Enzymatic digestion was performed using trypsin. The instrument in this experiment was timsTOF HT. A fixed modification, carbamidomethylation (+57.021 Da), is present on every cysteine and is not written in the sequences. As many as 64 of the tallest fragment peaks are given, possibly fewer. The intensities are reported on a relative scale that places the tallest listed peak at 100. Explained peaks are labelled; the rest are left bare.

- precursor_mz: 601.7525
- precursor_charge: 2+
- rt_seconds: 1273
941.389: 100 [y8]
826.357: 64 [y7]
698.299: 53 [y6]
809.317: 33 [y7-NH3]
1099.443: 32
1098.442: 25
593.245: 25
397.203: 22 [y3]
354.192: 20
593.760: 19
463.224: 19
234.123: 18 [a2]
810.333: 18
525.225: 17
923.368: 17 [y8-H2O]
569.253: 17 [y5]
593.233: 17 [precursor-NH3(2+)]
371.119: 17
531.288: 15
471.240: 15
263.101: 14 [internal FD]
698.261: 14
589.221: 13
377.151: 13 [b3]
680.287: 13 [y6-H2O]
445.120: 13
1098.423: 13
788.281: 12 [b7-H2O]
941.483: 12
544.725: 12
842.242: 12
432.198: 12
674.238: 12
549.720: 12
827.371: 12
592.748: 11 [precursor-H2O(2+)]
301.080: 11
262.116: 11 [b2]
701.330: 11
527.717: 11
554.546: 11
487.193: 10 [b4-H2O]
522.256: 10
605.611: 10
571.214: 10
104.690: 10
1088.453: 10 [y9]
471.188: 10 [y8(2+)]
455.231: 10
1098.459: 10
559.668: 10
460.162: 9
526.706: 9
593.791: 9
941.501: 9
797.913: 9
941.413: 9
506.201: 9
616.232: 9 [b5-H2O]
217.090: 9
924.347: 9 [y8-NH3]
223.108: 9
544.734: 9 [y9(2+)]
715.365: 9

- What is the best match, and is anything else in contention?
  NFDQEDGSYK (prob. 99%)

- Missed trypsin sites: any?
  No, none.

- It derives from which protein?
  Vitamin B12 import ATP-binding protein BtuD (NEF87_000845, A0ABY6HM20), residues 319 to 328 (not unique: other genes encoding it, 1).